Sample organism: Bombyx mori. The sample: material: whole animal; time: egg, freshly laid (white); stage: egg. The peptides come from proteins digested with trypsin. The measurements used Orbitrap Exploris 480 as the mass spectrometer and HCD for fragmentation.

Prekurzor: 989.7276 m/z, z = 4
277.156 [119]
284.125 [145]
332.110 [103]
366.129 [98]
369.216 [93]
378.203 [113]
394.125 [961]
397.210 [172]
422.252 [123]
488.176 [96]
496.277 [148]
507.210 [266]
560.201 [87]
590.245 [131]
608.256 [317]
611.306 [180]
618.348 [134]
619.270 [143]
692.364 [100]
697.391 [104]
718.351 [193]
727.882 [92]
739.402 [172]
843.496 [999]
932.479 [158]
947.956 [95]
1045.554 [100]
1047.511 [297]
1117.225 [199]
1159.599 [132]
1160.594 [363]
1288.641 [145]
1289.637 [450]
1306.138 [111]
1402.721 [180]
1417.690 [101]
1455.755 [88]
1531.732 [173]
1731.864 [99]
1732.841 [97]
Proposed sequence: DDYLTPEGLVDKPELYAAAYSLNEENSDPKTQELK
Estimated confidence: 90%
Chemical formula: C174H267N41O64
Theoretical neutral mass: 3954.8899 Da
Explained intensity: 60%
Precursor neutral mass: 3954.881 Da
Order not fixed by the main ion series: D1-Y3, P6-A19, Y20-L22, S27-D28, P29-K30, T31-K35
Peaks accounted for: 277.156 -> internal-YL, 284.125 -> internal-PEG, 366.129 -> a3, 378.203 -> internal-YLT, 394.125 -> b3, 397.210 -> internal-PEGL, 422.252 -> y7++, 496.277 -> internal-PEGLV, 507.210 -> b4, 590.245 -> b5-H2O, 608.256 -> b5, 611.306 -> internal-PEGLVD, 618.348 -> y5, 697.391 -> internal-PKTQEL, 843.496 -> y7, 947.956 -> y16++, 1045.554 -> y9, 1159.599 -> y10, 1288.641 -> y11, 1417.690 -> y12, 1531.732 -> y13